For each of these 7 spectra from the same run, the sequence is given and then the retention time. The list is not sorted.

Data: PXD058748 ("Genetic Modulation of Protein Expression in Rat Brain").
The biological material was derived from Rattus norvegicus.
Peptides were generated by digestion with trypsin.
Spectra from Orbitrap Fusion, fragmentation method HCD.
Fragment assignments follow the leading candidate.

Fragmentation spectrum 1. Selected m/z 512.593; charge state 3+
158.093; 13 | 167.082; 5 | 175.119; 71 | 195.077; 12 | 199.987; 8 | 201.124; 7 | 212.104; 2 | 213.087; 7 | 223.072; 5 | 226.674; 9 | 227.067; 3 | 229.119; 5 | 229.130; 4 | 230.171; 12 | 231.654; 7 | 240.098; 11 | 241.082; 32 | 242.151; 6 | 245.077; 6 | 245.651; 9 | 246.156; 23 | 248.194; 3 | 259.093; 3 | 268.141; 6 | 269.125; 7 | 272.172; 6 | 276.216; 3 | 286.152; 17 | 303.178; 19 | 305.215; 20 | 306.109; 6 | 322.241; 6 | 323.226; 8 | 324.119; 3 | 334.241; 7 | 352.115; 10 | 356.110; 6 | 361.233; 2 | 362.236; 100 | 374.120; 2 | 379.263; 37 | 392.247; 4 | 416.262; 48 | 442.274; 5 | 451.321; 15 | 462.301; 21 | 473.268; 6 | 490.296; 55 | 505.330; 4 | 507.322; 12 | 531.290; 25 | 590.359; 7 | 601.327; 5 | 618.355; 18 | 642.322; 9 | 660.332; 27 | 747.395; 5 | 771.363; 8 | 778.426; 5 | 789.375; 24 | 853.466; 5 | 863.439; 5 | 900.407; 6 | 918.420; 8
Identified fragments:
mz,ion
158.093,y1-17
175.119,y1
201.124,internal DL-28
227.067,internal ED-18
229.119,internal DL
241.082,internal EE-18
242.151,internal LQ
245.077,internal ED
259.093,internal EE
286.152,y2-17
303.178,y2
305.215,intact tag
334.241,a1
356.110,internal EED-18
362.236,b1
374.120,internal EED
416.262,y3
462.301,a2
473.268,b2-17
490.296,b2
531.290,y4
590.359,a3
601.327,b3-17
618.355,b3
642.322,y5-18
660.332,y5
747.395,b4
771.363,y6-18
789.375,y6
900.407,y7-18
918.420,y7
Putative IDs:
1. [+304.2071]-GQQEEEDLQR 0.99
RT: 34.7 min

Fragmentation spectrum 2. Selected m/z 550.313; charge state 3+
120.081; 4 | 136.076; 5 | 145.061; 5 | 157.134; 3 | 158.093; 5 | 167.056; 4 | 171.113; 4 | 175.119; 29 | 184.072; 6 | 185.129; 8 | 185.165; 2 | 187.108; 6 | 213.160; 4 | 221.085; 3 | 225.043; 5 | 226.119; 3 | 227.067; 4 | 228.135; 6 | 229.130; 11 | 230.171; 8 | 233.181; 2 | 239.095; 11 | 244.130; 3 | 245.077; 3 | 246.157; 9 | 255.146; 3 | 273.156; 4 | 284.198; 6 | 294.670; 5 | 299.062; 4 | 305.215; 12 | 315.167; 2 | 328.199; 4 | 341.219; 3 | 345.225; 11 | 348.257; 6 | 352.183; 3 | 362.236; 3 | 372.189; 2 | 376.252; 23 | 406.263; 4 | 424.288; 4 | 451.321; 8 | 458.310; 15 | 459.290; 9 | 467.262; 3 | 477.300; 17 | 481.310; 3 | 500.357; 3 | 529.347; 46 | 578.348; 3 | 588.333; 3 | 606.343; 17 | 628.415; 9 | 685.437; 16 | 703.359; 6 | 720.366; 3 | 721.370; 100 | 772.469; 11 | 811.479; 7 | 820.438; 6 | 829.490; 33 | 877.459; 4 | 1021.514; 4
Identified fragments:
mz,ion
145.061,internal GS
157.134,internal AL-28
158.093,y1-17
171.113,internal VA
175.119,y1
185.129,internal AL
185.165,internal LV-28
213.160,internal LV
226.119,internal VGS-18
227.067,internal ED-18
228.135,internal GVA
229.130,y2-17
244.130,internal VGS
245.077,internal ED
246.157,y2
284.198,internal VAL
305.215,intact tag
315.167,internal SGVA
328.199,y3-17
341.219,internal GVAL
345.225,y3
348.257,a1
376.252,b1
458.310,y4
459.290,b2-18
477.300,b2
529.347,y5
578.348,a3
588.333,b3-18
606.343,b3
628.415,y6
685.437,y7
703.359,b4-18
721.370,b4
772.469,y8
811.479,y9-18
820.438,b5
829.490,y9
877.459,b6
1021.514,b8
Putative IDs:
1. [+304.2071]-ATEDVGSGVALVAR 0.99
RT: 93.7 min

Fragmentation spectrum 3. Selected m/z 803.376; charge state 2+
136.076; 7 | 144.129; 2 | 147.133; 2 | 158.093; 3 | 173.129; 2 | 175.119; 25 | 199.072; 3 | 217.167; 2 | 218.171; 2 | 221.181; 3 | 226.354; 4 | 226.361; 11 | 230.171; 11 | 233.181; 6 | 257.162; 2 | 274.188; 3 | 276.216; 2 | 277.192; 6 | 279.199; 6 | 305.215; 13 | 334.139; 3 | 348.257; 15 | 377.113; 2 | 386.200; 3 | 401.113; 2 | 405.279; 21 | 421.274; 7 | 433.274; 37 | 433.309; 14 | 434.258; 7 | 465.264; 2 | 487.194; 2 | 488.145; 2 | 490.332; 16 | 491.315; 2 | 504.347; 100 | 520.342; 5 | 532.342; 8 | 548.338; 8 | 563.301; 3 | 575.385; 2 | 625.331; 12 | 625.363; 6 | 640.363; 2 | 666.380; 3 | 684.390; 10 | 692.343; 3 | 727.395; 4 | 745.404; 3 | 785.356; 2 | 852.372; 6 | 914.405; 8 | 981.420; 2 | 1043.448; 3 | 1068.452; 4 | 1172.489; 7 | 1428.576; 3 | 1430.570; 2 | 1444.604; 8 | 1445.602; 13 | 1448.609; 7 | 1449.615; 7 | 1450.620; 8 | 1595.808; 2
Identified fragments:
mz,ion
136.076,imm(Y)
158.093,y1-17
175.119,y1
257.162,y2-17
274.188,y2
305.215,intact tag
434.258,b1
563.301,b2
625.331,y5
692.343,b3
852.372,b4
914.405,y7
981.420,b5
1043.448,y8
1068.452,b6
1172.489,y9
Putative IDs:
1. [+304.2071]-EEEC[+57.0215]ESYTVR 0.99
RT: 44.8 min

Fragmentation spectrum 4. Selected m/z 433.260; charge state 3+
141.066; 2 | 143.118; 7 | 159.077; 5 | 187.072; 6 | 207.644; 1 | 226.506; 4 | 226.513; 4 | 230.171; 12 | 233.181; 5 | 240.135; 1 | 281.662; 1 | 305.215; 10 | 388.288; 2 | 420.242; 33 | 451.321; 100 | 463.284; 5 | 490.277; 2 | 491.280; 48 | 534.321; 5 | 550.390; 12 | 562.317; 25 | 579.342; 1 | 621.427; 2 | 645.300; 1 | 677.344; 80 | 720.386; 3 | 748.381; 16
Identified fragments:
mz,ion
159.077,internal AD-28
187.072,internal AD
305.215,intact tag
420.242,b1
451.321,y1
463.284,a2
491.280,b2
534.321,a3
550.390,y2
562.317,b3
621.427,y3
677.344,b4
720.386,a5
748.381,b5
Putative IDs:
1. [+304.2071]-DAADAVK[+304.2071] 0.99
RT: 56.2 min

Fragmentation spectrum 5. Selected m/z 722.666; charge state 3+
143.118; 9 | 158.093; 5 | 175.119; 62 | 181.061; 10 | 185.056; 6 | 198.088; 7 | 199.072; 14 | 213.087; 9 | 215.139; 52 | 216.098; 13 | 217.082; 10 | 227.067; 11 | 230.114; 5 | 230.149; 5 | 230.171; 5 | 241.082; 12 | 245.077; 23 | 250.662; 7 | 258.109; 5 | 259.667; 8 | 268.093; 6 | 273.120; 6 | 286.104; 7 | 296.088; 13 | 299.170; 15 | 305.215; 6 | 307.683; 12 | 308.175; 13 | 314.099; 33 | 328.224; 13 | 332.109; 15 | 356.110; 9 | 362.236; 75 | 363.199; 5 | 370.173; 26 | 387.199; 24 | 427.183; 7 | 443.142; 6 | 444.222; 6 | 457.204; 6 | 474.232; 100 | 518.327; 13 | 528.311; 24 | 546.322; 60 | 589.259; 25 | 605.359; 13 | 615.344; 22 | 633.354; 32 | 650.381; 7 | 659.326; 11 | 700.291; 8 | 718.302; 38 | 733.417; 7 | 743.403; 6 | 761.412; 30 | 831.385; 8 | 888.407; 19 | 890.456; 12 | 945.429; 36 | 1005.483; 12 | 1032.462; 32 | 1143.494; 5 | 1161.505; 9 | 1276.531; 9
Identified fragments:
mz,ion
158.093,y1-17
175.119,y1
198.088,internal SQ-18
199.072,internal ES-18
213.087,internal PD
216.098,internal SQ
217.082,internal ES
227.067,internal ED-18
230.114,internal QE-28
245.077,internal ED
258.109,internal QE
273.120,y2-17
305.215,intact tag
314.099,internal DES-18
332.109,internal DES
362.236,b1
370.173,y3-17
387.199,y3
457.204,y4-17
474.232,y4
518.327,a3
528.311,b3-18
546.322,b3
589.259,y5
605.359,a4
615.344,b4-18
633.354,b4
700.291,y6-18
718.302,y6
733.417,a5
743.403,b5-18
761.412,b5
831.385,y7
888.407,y8
890.456,b6
945.429,y9
1005.483,b7
1032.462,y10
1143.494,y11-18
1161.505,y11
1276.531,y12
Putative IDs:
1. [+304.2071]-GPSSQEDESGGIEDSPDR 0.99
RT: 47.4 min

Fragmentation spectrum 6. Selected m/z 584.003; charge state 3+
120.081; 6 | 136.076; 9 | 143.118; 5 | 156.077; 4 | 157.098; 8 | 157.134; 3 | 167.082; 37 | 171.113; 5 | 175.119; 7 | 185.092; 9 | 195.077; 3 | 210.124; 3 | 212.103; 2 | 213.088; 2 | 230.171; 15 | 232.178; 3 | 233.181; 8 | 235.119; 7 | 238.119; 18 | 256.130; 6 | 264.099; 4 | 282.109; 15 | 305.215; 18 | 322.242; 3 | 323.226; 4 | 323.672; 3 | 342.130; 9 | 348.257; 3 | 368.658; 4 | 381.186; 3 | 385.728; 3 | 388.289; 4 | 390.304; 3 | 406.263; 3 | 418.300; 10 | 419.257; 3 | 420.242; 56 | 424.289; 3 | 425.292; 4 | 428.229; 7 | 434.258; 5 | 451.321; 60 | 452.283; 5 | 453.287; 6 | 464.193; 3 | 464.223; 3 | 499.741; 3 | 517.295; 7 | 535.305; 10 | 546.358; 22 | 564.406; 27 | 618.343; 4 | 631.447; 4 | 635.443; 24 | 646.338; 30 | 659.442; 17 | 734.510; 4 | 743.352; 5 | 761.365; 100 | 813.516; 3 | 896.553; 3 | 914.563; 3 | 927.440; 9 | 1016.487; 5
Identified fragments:
mz,ion
143.118,internal AV-28
157.098,internal PS-28
167.082,internal PS-18
171.113,internal AV
185.092,internal PS
213.088,internal DP
238.119,internal PSA-18
256.130,internal PSA
305.215,intact tag
342.130,internal PED
420.242,b1
451.321,y1
517.295,b2
564.406,y2
618.343,a3
635.443,y3
646.338,b3
734.510,y4
743.352,b4-18
761.365,b4
927.440,b6-18
1016.487,b7
Putative IDs:
1. [+304.2071]-DPEDPSAVALK[+304.2071] 0.99
RT: 93.9 min

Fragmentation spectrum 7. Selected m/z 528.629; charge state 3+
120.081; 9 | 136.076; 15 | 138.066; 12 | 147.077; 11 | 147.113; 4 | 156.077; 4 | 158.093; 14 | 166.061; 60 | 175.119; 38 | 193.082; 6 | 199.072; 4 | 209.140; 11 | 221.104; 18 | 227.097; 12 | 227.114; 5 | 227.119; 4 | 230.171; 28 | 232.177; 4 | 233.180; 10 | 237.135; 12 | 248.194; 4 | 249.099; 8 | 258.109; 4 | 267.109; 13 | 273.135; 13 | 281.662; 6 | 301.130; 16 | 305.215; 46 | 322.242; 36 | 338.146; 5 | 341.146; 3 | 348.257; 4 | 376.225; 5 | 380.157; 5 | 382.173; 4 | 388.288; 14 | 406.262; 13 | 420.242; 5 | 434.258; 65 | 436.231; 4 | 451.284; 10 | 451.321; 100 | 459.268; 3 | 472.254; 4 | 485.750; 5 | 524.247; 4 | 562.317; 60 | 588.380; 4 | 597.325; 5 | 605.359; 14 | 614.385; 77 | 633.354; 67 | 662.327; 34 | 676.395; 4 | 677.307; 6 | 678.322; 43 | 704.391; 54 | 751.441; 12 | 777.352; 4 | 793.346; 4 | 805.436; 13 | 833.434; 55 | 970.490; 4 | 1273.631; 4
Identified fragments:
mz,ion
136.076,imm(Y)
249.099,internal EH-18
267.109,internal EH
273.135,internal HY-28
301.130,internal HY
305.215,intact tag
338.146,internal AEH
376.225,y3^2+
406.262,a1
434.258,b1
451.321,y1
485.750,b6^2+
562.317,b2
605.359,a3
614.385,y2
633.354,b3
676.395,a4
704.391,b4
751.441,y3
805.436,a5
833.434,b5
970.490,b6
Putative IDs:
1. [+304.2071]-EQAAEHYK[+304.2071] 0.99
RT: 43.9 min